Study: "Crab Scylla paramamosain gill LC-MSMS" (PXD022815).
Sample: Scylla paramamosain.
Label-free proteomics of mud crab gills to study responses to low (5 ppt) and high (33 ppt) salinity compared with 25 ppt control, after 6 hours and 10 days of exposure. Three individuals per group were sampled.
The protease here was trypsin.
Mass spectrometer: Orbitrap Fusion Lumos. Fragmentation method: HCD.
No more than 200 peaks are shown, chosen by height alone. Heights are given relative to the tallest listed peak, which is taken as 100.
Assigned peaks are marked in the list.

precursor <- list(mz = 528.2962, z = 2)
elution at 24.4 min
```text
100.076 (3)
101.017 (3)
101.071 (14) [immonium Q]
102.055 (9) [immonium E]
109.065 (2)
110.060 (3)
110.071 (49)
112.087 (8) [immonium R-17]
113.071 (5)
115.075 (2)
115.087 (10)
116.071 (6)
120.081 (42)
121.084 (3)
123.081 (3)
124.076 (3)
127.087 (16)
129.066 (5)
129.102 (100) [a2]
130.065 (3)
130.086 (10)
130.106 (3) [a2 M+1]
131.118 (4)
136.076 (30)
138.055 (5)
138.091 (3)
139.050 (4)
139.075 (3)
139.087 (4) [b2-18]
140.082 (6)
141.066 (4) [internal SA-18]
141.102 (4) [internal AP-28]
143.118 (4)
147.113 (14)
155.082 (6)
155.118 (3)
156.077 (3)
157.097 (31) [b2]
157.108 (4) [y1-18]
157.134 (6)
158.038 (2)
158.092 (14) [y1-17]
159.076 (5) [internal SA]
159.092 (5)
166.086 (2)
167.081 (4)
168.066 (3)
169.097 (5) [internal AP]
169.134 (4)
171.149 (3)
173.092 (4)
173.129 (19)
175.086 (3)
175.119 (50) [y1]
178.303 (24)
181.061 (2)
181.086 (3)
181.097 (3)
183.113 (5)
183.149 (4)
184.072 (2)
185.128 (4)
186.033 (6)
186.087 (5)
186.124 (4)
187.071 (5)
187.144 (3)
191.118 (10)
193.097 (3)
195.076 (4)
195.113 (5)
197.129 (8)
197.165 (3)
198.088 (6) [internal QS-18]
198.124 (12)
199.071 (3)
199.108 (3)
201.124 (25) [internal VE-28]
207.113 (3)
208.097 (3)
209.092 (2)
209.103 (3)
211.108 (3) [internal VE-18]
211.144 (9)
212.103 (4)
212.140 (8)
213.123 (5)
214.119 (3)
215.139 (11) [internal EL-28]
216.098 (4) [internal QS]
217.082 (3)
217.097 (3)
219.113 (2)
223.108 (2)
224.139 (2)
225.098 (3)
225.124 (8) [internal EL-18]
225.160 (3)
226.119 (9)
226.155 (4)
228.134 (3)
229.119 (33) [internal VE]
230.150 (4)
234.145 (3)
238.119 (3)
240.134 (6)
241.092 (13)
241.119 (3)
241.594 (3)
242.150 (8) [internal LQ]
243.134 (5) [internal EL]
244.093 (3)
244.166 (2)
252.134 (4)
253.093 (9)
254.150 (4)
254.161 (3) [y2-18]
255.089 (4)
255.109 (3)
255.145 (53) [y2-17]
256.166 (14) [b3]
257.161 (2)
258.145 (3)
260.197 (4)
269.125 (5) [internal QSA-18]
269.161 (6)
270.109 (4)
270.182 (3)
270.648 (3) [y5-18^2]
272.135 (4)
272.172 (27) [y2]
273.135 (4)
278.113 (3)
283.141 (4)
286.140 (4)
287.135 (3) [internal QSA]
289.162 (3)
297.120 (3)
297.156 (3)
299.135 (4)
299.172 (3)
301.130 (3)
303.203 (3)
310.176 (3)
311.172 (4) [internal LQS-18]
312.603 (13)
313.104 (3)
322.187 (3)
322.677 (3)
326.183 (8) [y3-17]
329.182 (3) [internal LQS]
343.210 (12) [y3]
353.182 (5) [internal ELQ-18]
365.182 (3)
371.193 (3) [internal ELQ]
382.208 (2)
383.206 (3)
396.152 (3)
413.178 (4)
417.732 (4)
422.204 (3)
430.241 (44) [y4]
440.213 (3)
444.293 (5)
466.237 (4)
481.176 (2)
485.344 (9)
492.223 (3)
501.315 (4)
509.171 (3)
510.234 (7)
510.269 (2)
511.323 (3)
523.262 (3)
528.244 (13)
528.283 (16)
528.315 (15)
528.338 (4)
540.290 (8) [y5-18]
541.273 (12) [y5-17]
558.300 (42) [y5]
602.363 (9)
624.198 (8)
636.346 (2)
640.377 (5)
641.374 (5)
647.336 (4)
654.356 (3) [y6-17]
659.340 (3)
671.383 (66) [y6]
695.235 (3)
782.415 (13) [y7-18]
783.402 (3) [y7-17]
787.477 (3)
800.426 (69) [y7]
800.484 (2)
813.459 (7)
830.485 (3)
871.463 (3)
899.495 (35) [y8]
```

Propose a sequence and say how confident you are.
GVVELQSAPR
Certainty: secure